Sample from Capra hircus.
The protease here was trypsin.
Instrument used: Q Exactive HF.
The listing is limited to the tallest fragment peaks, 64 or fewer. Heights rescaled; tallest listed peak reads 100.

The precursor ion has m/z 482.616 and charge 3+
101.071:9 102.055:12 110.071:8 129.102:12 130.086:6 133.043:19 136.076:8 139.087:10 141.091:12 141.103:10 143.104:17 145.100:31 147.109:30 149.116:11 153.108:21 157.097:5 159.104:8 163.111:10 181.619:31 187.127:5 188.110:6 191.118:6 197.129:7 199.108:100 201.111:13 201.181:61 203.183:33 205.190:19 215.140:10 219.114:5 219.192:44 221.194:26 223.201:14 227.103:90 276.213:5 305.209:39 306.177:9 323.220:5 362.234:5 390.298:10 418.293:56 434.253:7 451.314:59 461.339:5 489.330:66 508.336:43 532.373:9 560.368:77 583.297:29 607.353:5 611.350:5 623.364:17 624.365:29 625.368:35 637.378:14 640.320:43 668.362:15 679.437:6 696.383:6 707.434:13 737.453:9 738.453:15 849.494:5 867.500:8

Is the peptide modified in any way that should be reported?
Yes, namely an iTRAQ 8-plex tag on the N-terminus, carbamidomethylation on C7 and an iTRAQ 8-plex tag on K8.

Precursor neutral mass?
1444.826 Da = 3 × (m/z − 1.00728).

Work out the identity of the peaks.
imm(C(cam)): 133.043
tag ion: 305.209
y(2)(2+): 306.177
a(1): 390.298
b(1): 418.293
y(1): 451.314
a(2): 461.339
b(2): 489.330
a(3): 532.373
b(3): 560.368
y(2): 611.350
y(3): 668.362
a(4): 679.437
b(4): 707.434

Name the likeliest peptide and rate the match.
  (+304.21)-IAAFAGC(+57.02)K(+304.21) (prob. 99%)

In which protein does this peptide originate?
Carboxylic ester hydrolase (LOC102188340, A0A452G5N9), residues 267 to 274.

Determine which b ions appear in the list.
b1, b2, b3 and b4.

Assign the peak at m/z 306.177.
The m/z 306.177 peak is y(2)(2+), meaning the last 2 residues (CK), charge 2+.

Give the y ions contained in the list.
y1, y2 and y3.